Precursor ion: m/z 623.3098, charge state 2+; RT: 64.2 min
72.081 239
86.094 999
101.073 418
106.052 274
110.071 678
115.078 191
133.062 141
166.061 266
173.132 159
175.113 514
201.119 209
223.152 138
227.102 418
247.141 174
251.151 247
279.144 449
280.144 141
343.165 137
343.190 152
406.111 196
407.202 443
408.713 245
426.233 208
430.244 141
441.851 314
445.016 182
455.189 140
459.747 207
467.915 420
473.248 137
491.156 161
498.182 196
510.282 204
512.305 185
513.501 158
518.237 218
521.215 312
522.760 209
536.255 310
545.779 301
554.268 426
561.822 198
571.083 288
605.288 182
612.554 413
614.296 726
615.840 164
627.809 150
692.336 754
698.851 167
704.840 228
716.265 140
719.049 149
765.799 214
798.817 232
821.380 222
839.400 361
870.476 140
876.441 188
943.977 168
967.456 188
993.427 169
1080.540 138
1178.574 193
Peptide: (+27.99)-HLQFPSFADR
Reliability: 85%
Mods: formylation on the N-terminus
Formula: C57H80N16O16
Matched intensity: 35%
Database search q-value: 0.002
Precursor neutral mass: 1244.605 Da
Residues whose order the peaks leave open: P5-R10
Labelled peaks:
m/z 86.094: immonium L/I
m/z 692.336: y6
m/z 614.296: parent-18^2+
m/z 110.071: immonium H
m/z 279.144: b2
m/z 407.202: b3
m/z 554.268: b4
m/z 839.400: y7
m/z 166.061: b1
m/z 251.151: a2
m/z 821.380: y7-18
m/z 967.456: y8
m/z 1080.540: y9

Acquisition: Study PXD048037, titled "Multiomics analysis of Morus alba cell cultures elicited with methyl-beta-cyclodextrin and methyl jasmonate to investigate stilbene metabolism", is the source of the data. Taxonomy: Morus alba. Protease: trypsin. MS2 spectra: CID, acquired on 6550 iFunnel Q-TOF LC/MS.